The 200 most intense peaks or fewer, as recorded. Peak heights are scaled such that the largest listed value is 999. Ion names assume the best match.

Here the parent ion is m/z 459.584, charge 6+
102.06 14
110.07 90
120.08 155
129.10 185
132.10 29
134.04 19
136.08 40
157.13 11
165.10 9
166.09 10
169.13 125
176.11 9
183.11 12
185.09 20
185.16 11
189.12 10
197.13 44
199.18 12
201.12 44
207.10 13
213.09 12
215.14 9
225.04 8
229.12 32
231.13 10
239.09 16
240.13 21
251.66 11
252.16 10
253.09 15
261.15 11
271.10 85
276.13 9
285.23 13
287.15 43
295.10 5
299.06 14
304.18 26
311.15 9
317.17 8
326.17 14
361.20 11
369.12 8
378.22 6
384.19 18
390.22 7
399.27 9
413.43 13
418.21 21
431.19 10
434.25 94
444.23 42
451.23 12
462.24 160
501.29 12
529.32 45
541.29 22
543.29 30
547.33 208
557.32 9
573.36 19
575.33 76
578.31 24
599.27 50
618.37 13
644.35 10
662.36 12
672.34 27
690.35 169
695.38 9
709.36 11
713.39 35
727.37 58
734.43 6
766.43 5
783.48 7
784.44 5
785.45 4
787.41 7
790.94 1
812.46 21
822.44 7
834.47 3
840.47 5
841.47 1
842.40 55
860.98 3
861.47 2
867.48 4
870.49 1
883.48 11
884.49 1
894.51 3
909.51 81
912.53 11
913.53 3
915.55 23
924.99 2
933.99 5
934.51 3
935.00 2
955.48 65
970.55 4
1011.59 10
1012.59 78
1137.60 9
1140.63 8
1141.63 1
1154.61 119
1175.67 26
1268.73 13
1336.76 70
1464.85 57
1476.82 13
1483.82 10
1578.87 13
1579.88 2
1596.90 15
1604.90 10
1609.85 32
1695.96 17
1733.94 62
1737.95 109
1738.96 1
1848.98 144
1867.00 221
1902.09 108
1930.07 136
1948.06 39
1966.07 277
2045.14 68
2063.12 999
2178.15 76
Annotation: 134.04: y1, 271.10: y2, 384.19: y3, 599.27: y5, 727.37: y6, 842.40: y7, 955.48: y8, 1154.61: y10, 1609.85: y14, 1737.95: y15, 1867.00: y16, 933.99: y16++, 1966.07: y17, 2063.12: y18, 2178.15: y19, 304.18: b2, 361.20: b3, 462.24: b4, 575.33: b5, 690.35: b6, 787.41: b7, 1483.82: b13, 253.09: y2-H2O, 709.36: y6-H2O, 1848.98: y16-H2O, 924.99: y16-H2O++, 1948.06: y17-H2O, 287.15: b2-NH3, 444.23: b4-H2O, 557.32: b5-H2O, 672.34: b6-H2O, 434.25: a4, 547.33: a5, 662.36: a6, 169.13: int PV-CO, 185.09: int DP-CO, 197.13: int PV, 201.12: int LD-CO, 213.09: int DP, 215.14: int TL, 229.12: int LD, 326.17: int LDP, 102.06: immonium E, 110.07: immonium H, 120.08: immonium F, 1738.96: y15 13C
Peptide matches:
  FRGTLDPVEKALRDAKLDKSQIHD, near certain
Formula: C120H198N36O38
Theoretical neutral mass: 2751.4668 Da
Explained intensity: 69%
Source protein: Heat shock cognate 71 kDa protein (Hspa8, P63017)
Species: Mus musculus
Order taken from the database: F1-R2, A11-R13, A15-K16, S20-Q21

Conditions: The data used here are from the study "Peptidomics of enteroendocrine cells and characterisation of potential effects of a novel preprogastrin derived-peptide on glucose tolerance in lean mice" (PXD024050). Derived from Mus musculus. The experiment did not involve protease digestion of the sample. Run on Q Exactive.